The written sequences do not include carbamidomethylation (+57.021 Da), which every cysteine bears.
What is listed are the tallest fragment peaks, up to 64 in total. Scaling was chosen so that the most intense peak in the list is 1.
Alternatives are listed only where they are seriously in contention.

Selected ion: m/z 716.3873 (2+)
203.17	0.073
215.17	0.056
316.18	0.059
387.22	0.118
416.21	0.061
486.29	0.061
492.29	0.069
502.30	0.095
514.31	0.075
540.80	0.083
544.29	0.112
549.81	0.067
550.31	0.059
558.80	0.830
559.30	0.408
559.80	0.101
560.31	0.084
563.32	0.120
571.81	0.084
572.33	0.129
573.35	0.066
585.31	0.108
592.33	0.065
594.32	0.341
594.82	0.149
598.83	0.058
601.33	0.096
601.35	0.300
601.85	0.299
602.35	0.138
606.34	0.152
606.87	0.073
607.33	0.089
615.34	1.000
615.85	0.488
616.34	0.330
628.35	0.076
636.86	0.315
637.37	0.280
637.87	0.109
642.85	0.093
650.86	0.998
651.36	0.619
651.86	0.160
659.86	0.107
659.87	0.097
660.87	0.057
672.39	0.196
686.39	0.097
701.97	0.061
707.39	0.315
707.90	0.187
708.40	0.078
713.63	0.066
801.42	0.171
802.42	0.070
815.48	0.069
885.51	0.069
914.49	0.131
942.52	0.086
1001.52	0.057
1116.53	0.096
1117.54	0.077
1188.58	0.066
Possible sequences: {"SAEQKKELSDIAL": 0.99}
Mods: none; Formula: C61H106N16O23; Mass error: -1.1 ppm; Matched intensity: 40%; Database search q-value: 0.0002; Neutral mass: 1430.760 Da
Fragment ions: 203.17 is y2+ | 316.18 is y3+ | 637.37 is y11++ | 416.21 is b4+ | 544.29 is b5+ | 672.39 is b6+ | 801.42 is b7+ | 914.49 is b8+ | 1001.52 is b9+ | 1116.53 is b10+ | 558.80 is b10++ | 615.34 is b11++ | 650.86 is b12++ | 707.39 is precursor-H2O++ | 802.42 is b7+ M+1 | 1117.54 is b10+ M+1

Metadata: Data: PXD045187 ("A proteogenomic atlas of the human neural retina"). In terms of species, the sample is from Homo sapiens. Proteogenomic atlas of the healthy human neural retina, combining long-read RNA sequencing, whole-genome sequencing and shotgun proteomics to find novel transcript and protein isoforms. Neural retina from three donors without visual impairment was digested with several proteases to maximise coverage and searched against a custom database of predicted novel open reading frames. Sample details: material: neural retina; clinical group: healthy (no visual impairment). Protease used: chymotrypsin. Recorded on timsTOF Pro 2. Fragment masses are of low resolution, good to about 0.5 m/z.